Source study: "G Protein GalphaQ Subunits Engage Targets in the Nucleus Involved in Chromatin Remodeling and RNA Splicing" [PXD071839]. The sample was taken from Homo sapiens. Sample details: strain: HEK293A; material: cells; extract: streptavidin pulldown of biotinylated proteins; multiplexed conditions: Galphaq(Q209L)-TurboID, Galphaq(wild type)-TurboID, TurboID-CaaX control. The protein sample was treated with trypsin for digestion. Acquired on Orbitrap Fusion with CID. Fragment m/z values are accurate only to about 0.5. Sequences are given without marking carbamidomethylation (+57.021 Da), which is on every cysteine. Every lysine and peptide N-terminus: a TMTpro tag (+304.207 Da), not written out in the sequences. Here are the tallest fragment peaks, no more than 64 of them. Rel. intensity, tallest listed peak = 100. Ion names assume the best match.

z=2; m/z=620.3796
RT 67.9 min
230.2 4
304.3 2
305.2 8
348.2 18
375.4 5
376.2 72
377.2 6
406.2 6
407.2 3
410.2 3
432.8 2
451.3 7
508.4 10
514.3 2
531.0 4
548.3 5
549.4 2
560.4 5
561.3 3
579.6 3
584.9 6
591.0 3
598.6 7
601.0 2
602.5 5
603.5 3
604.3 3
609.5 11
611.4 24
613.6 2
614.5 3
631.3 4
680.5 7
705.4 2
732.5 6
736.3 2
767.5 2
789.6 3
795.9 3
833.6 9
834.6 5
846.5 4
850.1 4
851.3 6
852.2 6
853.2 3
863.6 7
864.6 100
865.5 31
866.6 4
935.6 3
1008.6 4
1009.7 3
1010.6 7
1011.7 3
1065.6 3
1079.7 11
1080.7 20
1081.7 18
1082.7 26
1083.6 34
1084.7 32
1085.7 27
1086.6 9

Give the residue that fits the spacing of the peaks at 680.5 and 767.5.
The spacing comes out at 87.0. That corresponds to serine (S), residue mass 87.0.

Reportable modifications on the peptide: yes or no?
None.

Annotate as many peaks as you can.
451.3 is y1; 508.4 is y2; 609.5 is y3; 680.5 is y4; 767.5 is y5; 864.6 is y6; 432.8 is y6++; 376.2 is b1; 560.4 is b3; 631.3 is b4; 732.5 is b5; 789.6 is b6; 846.5 is y6-H2O; 348.2 is a1; 611.4 is parent-H2O++; 377.2 is b1 isotope; 865.5 is y6 isotope

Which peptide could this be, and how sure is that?
APSATGK
ID confidence: confident

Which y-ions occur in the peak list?
y1, y2, y3, y4, y5 and y6.

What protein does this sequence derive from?
MAP kinase-activating death domain protein (MADD, Q8WXG6), residues 1095 to 1101.

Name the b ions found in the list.
b1, b3, b4, b5 and b6.

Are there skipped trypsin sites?
None present.